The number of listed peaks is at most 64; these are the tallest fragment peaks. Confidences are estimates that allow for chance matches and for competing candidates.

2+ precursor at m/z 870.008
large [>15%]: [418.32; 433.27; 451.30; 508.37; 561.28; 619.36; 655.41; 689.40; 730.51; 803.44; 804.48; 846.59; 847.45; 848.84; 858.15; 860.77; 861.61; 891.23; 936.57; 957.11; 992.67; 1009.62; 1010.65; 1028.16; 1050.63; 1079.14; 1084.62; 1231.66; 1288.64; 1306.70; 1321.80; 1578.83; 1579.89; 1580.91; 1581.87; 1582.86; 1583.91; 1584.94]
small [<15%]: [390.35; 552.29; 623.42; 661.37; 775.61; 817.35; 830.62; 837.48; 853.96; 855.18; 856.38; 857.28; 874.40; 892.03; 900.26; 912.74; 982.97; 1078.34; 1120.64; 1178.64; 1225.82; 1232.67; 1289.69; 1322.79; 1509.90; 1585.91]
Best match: (tmtpro)-QQQNAPLFGK(tmtpro)
Estimated probability: 99%
Mods: a TMTpro tag on the N-terminus and a TMTpro tag on K10; Chemical formula: C66[13C]14H129N17[15N]4O21; Calculated monoisotopic mass: 1738.0023 Da; Bond coverage: 8 of 9; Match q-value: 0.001; Organism: Homo sapiens
Assignments: [(655.41, "y3"), (508.37, "y2"), (803.44, "b4"), (1231.66, "b8"), (451.30, "y1"), (433.27, "b1"), (1084.62, "b7"), (936.57, "y6"), (1050.63, "y7"), (689.40, "b3"), (1306.70, "y9"), (561.28, "b2"), (1288.64, "b9"), (804.48, "b4 M+1"), (874.40, "b5"), (1232.67, "b8 M+1"), (1178.64, "y8"), (661.37, "a3")]

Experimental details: The sample was prepared from Homo sapiens. Recorded for this sample: strain: HEK293A; material: cells; extract: streptavidin pulldown of biotinylated proteins; multiplexed conditions: Galphaq(Q209L)-TurboID, Galphaq(wild type)-TurboID, TurboID-CaaX control. Digestion protease: trypsin. Instrument and fragmentation method: Orbitrap Fusion, CID. MS2 resolution: low (0.5 m/z tolerance).